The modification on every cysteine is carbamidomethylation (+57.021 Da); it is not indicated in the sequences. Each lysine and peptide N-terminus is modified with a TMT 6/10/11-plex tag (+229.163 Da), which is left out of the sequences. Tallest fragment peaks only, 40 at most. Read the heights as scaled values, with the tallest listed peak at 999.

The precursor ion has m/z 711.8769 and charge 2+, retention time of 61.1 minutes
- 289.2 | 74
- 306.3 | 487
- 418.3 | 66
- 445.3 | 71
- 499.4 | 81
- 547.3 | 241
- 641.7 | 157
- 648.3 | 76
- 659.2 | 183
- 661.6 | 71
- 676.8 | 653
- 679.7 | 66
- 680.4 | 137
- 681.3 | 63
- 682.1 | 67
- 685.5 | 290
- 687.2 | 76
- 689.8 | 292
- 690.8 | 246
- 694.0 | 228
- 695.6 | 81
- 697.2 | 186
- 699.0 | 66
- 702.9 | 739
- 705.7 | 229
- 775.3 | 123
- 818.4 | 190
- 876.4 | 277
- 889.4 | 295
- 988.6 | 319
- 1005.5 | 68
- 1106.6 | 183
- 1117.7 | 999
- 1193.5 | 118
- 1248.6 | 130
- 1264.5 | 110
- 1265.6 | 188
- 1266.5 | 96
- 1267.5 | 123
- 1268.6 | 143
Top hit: STETGLAVEMR, probability 0.85 / STETGIAVEMR, probability 0.15
Modified residues: only the fixed ones; Elemental formula: C56[13C]4H104N15[15N]O21S; Theoretical neutral mass: 1421.7387 Da; Mass error: +0.4 ppm; Bond coverage: 9 of 10; Observed mass: 1421.739 Da
Fragment annotation for the leading candidate: {"306.3": "y2 +MR", "775.3": "y7", "876.4": "y8 +T", "1005.5": "y9 +E", "1106.6": "y10 +T", "418.3": "b2 +ST", "547.3": "b3 +E", "648.3": "b4 +T", "818.4": "b6 +GL", "889.4": "b7 +A", "988.6": "b8 +V", "1117.7": "b9 +E", "1248.6": "b10 +M", "687.2": "b5-H2O", "702.9": "parent-H2O++"}

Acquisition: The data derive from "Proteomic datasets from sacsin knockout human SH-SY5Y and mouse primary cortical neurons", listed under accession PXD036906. Sample from Mus musculus. The sample was digested using trypsin. The experiment used CID for fragmentation. The fragment scans are low resolution (about ±0.5 m/z).